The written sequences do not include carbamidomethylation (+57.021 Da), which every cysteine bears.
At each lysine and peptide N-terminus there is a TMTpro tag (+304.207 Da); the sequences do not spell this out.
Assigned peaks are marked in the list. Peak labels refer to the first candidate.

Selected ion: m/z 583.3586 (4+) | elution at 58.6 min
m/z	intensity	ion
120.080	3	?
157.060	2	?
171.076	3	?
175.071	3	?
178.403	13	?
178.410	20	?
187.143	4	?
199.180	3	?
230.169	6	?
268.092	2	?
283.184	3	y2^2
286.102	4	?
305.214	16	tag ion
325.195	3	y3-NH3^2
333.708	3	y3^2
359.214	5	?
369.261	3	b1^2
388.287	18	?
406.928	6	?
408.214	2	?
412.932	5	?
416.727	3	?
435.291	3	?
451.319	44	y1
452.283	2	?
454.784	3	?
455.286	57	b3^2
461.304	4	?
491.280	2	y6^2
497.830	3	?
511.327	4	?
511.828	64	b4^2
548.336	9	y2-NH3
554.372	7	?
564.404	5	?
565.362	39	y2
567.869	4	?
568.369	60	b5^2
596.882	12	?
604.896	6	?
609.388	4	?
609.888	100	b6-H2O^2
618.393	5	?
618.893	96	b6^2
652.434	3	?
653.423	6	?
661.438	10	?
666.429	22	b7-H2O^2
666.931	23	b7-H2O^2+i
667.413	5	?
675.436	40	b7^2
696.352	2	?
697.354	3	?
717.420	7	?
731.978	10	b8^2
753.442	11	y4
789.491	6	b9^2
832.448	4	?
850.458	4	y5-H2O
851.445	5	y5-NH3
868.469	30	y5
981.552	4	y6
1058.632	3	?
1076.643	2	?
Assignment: KGDILTLLN[Deamidated]STNK
Match confidence: secure, 99%
Modifications: deamidation on N9
Elemental formula: C85[13C]21H183N19[15N]6O31
Theoretical neutral mass: 2329.4038 Da
Precursor mass error: +0.6 ppm
Matched intensity: 76%
Backbone bonds with an ion: 11 of 12
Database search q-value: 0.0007
Source protein: Spectrin alpha chain, non-erythrocytic 1 (SPTAN1, Q13813)

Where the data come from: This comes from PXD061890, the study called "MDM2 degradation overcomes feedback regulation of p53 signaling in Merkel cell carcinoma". In terms of species, the sample is from Homo sapiens. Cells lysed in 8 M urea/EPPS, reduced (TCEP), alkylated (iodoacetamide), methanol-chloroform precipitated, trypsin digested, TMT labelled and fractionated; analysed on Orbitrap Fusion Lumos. The digesting enzyme was trypsin. For these measurements the instrument was Orbitrap Fusion Lumos and fragmentation was done by HCD.